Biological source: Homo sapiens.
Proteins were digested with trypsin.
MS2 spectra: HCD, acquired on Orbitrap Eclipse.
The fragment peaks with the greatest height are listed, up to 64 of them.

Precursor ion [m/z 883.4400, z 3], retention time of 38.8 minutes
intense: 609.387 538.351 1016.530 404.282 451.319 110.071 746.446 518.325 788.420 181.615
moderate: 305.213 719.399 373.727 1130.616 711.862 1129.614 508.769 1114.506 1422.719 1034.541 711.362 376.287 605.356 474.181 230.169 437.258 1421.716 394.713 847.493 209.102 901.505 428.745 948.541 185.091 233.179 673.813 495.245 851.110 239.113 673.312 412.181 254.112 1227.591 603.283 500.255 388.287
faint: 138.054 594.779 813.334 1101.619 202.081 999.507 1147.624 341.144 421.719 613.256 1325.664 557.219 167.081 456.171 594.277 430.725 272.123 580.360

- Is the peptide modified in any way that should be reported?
  Yes. What should be reported: a TMTpro tag on the N-terminus, phosphorylation on S5 and a TMTpro tag on K19.

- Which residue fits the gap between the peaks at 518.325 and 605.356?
  Taking the difference yields 87.031, in agreement with serine (S), residue mass 87.032.

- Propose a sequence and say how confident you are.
  [TMTpro]-VNSNS[Phospho]LDLPSSSDTTHASK[TMTpro] (near certain, 99%)

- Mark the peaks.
  110.071 -> imm(H), 167.081 -> internal PS-H2O, 185.091 -> internal PS, 202.081 -> internal NS, 209.102 -> internal HA, 239.113 -> internal TH, 254.112 -> internal PSS-H2O, 272.123 -> internal PSS, 305.213 -> whole tag, 373.727 -> y4²⁺, 376.287 -> a1, 404.282 -> b1, 451.319 -> y1, 474.181 -> internal PSSSD, 518.325 -> b2, 538.351 -> y2, 605.356 -> b3, 609.387 -> y3, 711.362 -> y11²⁺, 711.862 -> y11²⁺ 13C, 719.399 -> b4, 746.446 -> y4, 788.420 -> b5-H3PO4, 847.493 -> y5, 901.505 -> b6-H3PO4, 948.541 -> y6, 1016.530 -> b7-H3PO4, 1114.506 -> b7, 1129.614 -> b8-H3PO4, 1130.616 -> b8-H3PO4 13C, 1227.591 -> b8, 1421.716 -> y11, 1422.719 -> y11 13C

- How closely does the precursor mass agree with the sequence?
  The theoretical value, m/z 883.4402, yields a relative error of -0.2 ppm.

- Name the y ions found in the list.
  y1, y2, y3, y4, y5, y6 and y11.

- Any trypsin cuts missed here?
  Missed sites: 0.

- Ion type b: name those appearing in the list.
  b1, b2, b3, b4, b7 and b8.